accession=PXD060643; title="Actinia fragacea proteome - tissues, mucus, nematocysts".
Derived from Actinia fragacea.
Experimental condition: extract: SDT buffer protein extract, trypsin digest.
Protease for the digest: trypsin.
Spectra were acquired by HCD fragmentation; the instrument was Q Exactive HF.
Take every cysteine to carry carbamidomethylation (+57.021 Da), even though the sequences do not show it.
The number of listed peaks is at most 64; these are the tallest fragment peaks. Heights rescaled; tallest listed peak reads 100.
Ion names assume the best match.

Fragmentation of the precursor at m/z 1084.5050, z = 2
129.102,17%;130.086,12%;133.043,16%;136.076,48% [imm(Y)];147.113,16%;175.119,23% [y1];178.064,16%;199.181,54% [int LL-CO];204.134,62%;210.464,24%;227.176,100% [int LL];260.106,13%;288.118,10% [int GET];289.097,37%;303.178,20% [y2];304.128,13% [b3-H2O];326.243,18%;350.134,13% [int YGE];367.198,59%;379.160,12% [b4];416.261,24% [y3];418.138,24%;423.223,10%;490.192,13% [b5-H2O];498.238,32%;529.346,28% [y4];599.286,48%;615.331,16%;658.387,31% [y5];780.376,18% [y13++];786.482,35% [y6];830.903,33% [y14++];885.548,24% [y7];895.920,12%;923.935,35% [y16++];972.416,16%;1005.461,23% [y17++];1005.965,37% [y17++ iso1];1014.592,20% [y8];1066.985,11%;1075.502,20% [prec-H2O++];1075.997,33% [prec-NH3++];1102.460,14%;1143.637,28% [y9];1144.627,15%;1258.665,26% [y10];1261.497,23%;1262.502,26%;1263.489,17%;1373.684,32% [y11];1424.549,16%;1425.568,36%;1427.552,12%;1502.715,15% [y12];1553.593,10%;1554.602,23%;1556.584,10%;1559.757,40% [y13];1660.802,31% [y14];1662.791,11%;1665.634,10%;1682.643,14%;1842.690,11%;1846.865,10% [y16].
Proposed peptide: GTYGETGEDDEEVKELLQR
Confidence in the match: high
Modifications: none
Calculated monoisotopic mass: 2166.9917 Da
Intensity explained: 54%
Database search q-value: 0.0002
From protein: Reticulocalbin-3 (LOC116294961, A0A6P8HQ76)
Measured neutral mass: 2166.995 Da
Order not fixed by the main ion series: G1-T2